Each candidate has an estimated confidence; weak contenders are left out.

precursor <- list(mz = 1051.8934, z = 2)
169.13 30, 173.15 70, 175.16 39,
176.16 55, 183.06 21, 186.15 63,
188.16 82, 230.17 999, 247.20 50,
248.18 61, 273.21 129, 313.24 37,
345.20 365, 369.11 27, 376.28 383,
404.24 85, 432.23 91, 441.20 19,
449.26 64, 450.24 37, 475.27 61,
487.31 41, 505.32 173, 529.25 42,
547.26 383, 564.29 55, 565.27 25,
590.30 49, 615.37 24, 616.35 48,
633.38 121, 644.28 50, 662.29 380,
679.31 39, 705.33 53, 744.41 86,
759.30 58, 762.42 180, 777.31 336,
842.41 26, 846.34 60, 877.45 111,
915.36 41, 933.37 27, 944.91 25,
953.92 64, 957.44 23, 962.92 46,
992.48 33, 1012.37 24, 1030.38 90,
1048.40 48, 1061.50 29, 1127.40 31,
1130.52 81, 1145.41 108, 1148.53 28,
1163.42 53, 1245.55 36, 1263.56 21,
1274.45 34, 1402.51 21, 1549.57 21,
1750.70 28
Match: (tmt)-DSDDDS(ph)S(ph)DDEQEK(tmt) (confidence 99%)
Modifications: a TMT 6/10/11-plex tag on the N-terminus, phosphorylation on S6, phosphorylation on S7 and a TMT 6/10/11-plex tag on K13
Calculated monoisotopic mass: 2101.7656 Da
Intensity explained: 68%
Protein: Splicing factor 3B subunit 2 (Sf3b2, Q3UJB0)
Observed mass: 2101.772 Da
Ion assignments: 230.17 (cleaved tag), 345.20 (b1), 376.28 (y1), 404.24 (a2), 432.23 (b2), 487.31 (y2-H2O), 505.32 (y2), 529.25 (b3-H2O), 547.26 (b3), 615.37 (y3-H2O), 616.35 (y3-NH3), 633.38 (y3), 644.28 (b4-H2O), 662.29 (b4), 744.41 (y4-H2O), 759.30 (b5-H2O), 762.42 (y4), 777.31 (b5), 846.34 (b6-H3PO4), 877.45 (y5), 992.48 (y6), 1061.50 (y7-H3PO4)

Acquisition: Material from Mus musculus was analysed. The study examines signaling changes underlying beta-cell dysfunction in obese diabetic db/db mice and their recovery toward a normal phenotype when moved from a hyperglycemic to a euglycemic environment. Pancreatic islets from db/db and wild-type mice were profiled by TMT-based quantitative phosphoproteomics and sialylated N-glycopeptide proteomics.